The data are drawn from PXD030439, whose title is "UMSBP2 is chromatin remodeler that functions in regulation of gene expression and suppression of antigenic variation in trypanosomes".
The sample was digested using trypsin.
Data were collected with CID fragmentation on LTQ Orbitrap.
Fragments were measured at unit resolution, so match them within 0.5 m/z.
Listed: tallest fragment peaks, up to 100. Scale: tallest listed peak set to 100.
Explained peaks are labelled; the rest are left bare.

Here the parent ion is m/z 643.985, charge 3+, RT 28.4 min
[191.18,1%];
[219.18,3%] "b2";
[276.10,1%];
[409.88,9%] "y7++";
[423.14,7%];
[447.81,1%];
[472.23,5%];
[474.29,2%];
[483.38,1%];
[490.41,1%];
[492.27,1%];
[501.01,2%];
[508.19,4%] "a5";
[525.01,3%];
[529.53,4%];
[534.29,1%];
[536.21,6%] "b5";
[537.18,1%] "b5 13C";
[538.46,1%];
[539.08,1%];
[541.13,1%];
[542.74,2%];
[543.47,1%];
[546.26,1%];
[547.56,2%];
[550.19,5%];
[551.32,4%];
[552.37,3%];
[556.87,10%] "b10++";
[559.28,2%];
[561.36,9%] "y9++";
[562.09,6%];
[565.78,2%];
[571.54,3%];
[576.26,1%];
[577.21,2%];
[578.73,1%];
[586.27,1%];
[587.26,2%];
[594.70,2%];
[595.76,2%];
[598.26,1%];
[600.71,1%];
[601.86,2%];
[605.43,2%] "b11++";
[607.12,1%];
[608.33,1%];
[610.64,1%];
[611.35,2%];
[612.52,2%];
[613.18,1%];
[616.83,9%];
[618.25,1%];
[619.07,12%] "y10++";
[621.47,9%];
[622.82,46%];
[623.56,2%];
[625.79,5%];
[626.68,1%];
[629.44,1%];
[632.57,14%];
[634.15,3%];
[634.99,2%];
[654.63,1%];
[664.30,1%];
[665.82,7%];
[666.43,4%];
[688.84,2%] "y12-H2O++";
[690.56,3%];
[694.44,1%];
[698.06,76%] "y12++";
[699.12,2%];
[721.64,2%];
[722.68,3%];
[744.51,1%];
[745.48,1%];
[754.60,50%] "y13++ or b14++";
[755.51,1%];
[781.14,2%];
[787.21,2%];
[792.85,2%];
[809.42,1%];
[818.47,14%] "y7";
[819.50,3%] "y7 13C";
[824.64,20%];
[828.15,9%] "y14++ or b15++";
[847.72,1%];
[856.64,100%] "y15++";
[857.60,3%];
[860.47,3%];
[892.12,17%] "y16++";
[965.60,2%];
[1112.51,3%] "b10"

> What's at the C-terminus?
Residue: arginine (R).

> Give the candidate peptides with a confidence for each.
FAGM[Oxidation]ISADRM[Oxidation]PGLQFTR
Probability: 99%
Alternatives: none

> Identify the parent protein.
Phosphotransferase (Tb10.70.5800, Q38C41), residues 346 to 362 (other genes whose proteins hold it: 1).

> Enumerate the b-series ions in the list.
b2, b5, b10 and b11.

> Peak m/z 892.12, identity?
At m/z 892.12: y16++, corresponding to the last 16 residues (AGMISADRMPGLQFTR), charge 2+.

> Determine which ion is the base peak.
It is y15++ at m/z 856.64: the last 15 residues (GMISADRMPGLQFTR), charge 2+.